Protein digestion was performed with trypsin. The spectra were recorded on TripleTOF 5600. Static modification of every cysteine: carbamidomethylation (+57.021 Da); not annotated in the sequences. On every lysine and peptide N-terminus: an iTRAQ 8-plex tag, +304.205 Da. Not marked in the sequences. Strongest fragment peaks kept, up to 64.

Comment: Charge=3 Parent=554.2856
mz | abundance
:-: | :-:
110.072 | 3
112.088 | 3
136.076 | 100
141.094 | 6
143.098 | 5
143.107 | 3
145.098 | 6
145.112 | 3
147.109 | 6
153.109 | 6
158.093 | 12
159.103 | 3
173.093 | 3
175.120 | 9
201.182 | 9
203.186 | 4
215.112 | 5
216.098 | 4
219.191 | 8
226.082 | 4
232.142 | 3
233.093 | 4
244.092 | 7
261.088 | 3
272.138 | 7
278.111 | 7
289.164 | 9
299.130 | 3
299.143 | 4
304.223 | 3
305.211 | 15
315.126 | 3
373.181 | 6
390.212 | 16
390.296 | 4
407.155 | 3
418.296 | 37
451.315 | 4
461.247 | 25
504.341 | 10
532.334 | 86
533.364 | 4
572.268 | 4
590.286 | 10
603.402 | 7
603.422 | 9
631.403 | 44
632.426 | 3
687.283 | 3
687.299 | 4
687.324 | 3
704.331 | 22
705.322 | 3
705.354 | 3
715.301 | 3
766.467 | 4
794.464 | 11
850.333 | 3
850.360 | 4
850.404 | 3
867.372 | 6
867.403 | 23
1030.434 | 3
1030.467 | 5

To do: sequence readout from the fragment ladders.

At charge 3+, a precursor m/z of 554.2856 gives a neutral mass of 1659.835 Da.

y-ion ladder, read starting at the C-terminus, from H2O plus a proton (19.018):
y1 175.120: +156.102 = R
y2 232.142: +57.022 = G
y3 289.164: +57.022 = G
y4 390.212: +101.048 = T
y5 461.247: +71.035 = A
y6 590.286: +129.039 = E
y7 704.331: +114.045 = N
y8 867.403: +163.072 = Y
y9 1030.467: +163.064 = Y
How far from the last y ion to MH+? 630.38 = a gap, left open

For the b series, read from the N-terminus and start from a proton (1.007):
b1 418.296: +417.289 = L/I with the terminal +304.21
b2 532.334: +114.038 = N
b3 631.403: +99.069 = V
b4 794.464: +163.061 = Y

The spectrum is assigned to INVYYNEATGGR, calculated mass 1659.852 Da. The steps do not tell L from I, so the letters chosen there are not shown by the ladders.

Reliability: confident, 99%
Peak assignments: {"Imm-R-NH3": 112.088, "Imm-Y": 136.076, "int AT-CO": 145.098, "y1-NH3": 158.093, "int AT": 173.093, "y1": 175.120, "y2-NH3": 215.112, "int TGG": 216.098, "int NE-H2O": 226.082, "y2": 232.142, "int NE": 244.092, "y3-NH3": 272.138, "y3": 289.164, "whole tag": 305.211, "y4-NH3": 373.181, "y4": 390.212, "a1": 390.296, "int YNE": 407.155, "b1": 418.296, "y5": 461.247, "a2": 504.341, "b2": 532.334, "y6-H2O": 572.268, "y6": 590.286, "a3": 603.422, "b3": 631.403, "y7-NH3": 687.299, "y7": 704.331, "b4": 794.464, "y8-NH3": 850.360, "y8": 867.403, "y9": 1030.467}